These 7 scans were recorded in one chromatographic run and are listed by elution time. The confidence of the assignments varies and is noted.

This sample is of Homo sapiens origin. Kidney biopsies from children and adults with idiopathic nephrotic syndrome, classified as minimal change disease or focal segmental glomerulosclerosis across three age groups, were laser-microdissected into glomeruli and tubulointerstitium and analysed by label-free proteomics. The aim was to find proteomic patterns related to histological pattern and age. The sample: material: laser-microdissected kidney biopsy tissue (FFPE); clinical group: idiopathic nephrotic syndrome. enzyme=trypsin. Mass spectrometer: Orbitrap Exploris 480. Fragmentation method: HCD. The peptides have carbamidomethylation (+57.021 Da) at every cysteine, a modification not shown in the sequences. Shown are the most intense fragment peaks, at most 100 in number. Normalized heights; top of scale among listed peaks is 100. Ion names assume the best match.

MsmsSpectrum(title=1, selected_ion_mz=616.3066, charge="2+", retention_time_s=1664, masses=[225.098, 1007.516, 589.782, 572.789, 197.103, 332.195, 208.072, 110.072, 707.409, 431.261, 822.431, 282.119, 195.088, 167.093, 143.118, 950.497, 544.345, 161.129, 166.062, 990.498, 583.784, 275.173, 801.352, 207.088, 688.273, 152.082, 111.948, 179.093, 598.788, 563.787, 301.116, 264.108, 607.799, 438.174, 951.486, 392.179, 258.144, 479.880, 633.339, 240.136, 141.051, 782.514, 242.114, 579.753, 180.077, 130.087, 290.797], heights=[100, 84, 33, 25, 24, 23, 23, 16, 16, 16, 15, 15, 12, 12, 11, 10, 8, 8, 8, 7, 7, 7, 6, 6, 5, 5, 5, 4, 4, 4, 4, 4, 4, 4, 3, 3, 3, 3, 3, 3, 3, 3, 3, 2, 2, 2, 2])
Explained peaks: none
First choice: not identified

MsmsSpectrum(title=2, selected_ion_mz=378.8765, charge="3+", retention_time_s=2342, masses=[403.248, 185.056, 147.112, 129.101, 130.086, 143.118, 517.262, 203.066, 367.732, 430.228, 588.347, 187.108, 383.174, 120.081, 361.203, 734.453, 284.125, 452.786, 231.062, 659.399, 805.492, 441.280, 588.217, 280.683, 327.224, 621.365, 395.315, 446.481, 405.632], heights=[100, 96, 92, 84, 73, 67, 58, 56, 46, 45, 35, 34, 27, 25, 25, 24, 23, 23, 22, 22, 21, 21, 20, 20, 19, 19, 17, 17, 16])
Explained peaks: y1 +K (147.112); y5 (621.365); y6 +L (734.453); y6^2+ (367.732); y7 +A (805.492); y7^2+ (403.248); y8^2+ +V (452.786); b2 +DD (231.062); y1-H2O (129.101); y1-NH3 (130.086); a2 (203.066); int. ALK[+14.0157]N (441.280); imm. F (120.081)
First choice: DDVALK[+14.0157]NFAK (prob. 85%)

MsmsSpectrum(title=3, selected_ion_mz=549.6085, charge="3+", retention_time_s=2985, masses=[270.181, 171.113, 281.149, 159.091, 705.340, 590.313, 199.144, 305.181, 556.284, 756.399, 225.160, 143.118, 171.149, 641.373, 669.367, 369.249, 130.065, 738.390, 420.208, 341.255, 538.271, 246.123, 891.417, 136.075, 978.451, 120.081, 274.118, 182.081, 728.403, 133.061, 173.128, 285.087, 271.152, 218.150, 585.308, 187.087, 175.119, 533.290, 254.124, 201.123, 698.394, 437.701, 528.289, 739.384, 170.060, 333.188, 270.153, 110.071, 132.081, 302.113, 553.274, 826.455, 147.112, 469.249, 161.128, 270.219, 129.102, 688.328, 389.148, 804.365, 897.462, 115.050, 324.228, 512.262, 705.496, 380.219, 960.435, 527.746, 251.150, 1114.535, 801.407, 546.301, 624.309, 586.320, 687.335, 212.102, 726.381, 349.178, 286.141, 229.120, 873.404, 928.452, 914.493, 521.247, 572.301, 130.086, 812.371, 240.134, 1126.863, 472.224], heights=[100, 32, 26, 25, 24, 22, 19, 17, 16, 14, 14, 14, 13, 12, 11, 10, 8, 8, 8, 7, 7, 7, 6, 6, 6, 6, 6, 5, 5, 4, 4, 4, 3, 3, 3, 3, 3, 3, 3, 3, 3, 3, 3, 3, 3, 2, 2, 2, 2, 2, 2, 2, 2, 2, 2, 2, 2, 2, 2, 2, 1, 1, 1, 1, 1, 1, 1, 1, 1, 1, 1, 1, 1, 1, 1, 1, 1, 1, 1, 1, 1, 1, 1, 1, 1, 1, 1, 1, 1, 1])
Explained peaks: none
First choice: no peptide assigned

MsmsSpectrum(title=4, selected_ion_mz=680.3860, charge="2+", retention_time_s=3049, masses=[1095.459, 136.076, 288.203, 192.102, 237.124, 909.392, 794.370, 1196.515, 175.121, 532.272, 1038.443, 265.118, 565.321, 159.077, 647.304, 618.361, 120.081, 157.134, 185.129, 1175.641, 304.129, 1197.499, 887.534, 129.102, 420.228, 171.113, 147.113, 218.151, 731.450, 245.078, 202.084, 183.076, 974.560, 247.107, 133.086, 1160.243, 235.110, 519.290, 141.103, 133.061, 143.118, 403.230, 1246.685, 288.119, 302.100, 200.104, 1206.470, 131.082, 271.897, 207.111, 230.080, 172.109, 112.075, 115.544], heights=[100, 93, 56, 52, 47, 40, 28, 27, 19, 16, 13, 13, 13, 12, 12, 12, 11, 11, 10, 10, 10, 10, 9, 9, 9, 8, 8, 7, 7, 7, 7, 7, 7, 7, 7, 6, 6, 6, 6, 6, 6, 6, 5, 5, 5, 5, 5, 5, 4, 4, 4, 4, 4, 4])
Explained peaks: y1 +K (147.113); y2 +A (218.151); y4 +AM (420.228); y5 +V (519.290); y6 +V (618.361); y7 +I (731.450); y8 +K[+27.9949] (887.534); y9 +S (974.560); y11 +SN (1175.641); y12 +A (1246.685); b2 +IA (185.129); y1-H2O (129.102); a2 (157.134)
First choice: IASNSK[+27.9949]IVVAMAK (prob. 40%)

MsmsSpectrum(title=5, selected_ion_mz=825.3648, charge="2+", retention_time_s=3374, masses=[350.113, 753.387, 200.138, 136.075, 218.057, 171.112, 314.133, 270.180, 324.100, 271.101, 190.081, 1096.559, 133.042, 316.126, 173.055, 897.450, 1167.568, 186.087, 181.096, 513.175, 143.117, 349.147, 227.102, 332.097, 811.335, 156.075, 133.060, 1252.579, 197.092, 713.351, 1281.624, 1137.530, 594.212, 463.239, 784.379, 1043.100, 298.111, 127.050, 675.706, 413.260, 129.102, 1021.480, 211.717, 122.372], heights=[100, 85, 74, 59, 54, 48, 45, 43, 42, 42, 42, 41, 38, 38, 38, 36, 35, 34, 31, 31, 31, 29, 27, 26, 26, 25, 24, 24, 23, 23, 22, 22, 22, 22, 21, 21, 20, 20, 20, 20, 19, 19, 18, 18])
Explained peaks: y1 +N (133.060); y2 +G (190.081); y3 +C (350.113); y4 +Y (513.175); y7 +IGQ (811.335); y9 +PI (1021.480); b4 (316.126); y2-NH3 (173.055); b4-H2O (298.111); int. SPE (314.133); int. GQY (349.147); imm. C(cam) (133.042); imm. Y (136.075)
First choice: NGGSPESPIIGQYCGN (prob. 90%)

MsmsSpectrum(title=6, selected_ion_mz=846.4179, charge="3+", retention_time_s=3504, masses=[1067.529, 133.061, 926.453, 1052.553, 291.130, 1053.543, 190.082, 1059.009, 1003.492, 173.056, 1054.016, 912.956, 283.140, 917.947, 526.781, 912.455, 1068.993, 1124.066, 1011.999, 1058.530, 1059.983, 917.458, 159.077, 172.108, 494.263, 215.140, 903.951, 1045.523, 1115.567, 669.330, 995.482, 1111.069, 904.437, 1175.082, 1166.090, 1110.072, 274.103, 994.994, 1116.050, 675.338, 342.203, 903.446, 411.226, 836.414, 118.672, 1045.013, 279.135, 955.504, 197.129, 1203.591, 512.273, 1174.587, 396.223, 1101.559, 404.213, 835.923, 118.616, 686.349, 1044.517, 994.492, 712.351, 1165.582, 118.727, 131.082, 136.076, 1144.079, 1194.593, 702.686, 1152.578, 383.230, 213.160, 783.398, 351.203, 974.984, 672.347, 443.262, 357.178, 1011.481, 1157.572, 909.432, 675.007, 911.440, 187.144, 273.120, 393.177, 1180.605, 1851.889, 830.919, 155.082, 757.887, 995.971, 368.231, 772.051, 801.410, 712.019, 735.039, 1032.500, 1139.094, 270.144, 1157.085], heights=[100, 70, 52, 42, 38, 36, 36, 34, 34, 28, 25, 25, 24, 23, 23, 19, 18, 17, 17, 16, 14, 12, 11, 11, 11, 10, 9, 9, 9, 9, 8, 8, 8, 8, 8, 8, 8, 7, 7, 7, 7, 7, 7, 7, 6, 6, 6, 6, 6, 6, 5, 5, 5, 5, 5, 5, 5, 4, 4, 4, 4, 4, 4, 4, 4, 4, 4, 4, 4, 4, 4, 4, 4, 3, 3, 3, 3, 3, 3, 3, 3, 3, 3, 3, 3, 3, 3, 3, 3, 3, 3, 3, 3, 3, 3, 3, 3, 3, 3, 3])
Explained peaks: none
First choice: unknown

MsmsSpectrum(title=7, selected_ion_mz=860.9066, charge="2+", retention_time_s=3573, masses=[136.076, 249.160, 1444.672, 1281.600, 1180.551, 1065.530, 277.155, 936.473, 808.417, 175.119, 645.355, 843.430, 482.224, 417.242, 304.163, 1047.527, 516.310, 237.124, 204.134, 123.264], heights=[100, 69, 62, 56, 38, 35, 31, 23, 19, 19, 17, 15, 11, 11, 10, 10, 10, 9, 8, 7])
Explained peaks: y1 +R (175.119); y2 +E (304.163); y3 +I (417.242); y4 +V (516.310); y5 +E (645.355); y6 +Y (808.417); y7 +Q (936.473); y8 +E (1065.530); y9 +D (1180.551); y10 +T (1281.600); y11 +Y (1444.672); b2 +LY (277.155); y8-H2O (1047.527); a2 (249.160); imm. Y (136.076)
First choice: LYYTDEQYEVIER (prob. 99%)